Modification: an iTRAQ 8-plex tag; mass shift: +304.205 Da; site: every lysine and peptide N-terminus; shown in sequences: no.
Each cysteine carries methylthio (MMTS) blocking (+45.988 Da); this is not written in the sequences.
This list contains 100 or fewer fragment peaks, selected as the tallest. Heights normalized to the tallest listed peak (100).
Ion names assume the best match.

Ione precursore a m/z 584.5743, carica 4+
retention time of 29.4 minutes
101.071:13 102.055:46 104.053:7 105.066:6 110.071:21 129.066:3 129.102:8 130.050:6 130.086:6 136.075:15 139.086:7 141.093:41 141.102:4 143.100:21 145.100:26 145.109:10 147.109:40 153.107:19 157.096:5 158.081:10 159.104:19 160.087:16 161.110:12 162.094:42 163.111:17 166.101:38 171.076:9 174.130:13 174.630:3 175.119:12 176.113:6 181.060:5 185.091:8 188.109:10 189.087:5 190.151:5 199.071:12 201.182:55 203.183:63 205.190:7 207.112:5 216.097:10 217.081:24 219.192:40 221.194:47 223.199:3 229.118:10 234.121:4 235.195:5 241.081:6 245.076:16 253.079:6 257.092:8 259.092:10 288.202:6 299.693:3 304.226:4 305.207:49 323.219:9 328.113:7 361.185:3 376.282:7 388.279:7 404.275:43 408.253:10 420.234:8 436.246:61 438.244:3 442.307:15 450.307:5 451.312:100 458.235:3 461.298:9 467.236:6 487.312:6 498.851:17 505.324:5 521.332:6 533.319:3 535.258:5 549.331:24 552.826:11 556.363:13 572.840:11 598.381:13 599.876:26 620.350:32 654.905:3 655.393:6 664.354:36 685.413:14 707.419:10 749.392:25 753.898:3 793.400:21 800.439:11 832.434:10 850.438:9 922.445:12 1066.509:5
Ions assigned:
y1 +K 451.312
y2^2 +K 442.307
y3^2 +L 498.851
y4^2 +D 556.363
y5^2 +S 599.876
y7^2 +SQ 707.419
b1 +M 436.246
b2 +L 549.331
b3 +D 664.354
b4 +E 793.400
b5 +E 922.445
y6-H2O^2 654.905
y6-NH3^2 655.393
a1 408.253
a2 521.332
immonium Q 101.071
immonium E 102.055
immonium M 104.053
cleaved tag 305.207
Suggested sequence: MLDEESQSDLKK (prob. 99%)
Backbone bonds with an ion: 10 of 11
Residues whose order the peaks leave open: S6-Q7

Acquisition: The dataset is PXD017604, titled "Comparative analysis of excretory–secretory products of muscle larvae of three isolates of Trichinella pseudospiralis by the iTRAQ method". The sample under study is from Trichinella pseudospiralis. Recorded for this sample: material: excretory-secretory products of muscle larvae; time: muscle larva stage; isolates mixed: USA, Australia, Russia (2 channels each). Digestion: trypsin. The mass spectrometer used for acquisition was Q Exactive.